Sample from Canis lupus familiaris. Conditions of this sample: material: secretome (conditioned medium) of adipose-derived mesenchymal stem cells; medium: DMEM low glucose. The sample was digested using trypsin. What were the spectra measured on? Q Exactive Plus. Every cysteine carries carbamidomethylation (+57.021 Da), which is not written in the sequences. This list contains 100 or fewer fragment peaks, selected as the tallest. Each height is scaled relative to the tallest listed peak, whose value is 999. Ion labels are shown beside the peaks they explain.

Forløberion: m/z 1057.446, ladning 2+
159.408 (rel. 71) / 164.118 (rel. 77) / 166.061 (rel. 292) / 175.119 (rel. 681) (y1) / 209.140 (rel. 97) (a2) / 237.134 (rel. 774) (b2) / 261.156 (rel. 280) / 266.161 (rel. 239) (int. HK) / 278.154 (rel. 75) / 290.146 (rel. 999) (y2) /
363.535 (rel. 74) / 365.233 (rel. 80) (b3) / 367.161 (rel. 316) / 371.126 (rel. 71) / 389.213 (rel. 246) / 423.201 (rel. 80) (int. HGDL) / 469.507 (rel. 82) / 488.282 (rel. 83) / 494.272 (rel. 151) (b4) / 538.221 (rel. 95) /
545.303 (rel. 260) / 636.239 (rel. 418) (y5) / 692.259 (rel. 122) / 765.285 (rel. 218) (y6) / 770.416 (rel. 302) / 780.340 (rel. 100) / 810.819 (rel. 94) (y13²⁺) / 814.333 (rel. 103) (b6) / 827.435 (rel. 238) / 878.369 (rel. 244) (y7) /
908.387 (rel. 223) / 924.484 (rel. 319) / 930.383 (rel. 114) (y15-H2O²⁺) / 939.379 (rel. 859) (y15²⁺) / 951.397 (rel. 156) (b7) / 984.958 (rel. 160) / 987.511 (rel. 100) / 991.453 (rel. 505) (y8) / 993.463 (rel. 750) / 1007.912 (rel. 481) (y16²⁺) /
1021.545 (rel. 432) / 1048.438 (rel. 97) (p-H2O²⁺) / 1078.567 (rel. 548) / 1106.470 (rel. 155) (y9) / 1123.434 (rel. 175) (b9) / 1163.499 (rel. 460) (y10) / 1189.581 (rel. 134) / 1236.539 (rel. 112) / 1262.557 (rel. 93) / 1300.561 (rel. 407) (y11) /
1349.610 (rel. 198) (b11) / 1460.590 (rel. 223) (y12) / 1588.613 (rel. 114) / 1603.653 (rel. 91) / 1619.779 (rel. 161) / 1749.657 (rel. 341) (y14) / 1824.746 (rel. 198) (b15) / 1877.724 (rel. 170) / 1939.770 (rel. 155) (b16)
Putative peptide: VHKECCHGDLLECADDR (confidence 99%)
Monoisotopic mass: 2112.8775 Da
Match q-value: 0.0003
Order not fixed by the main ion series: C13-D15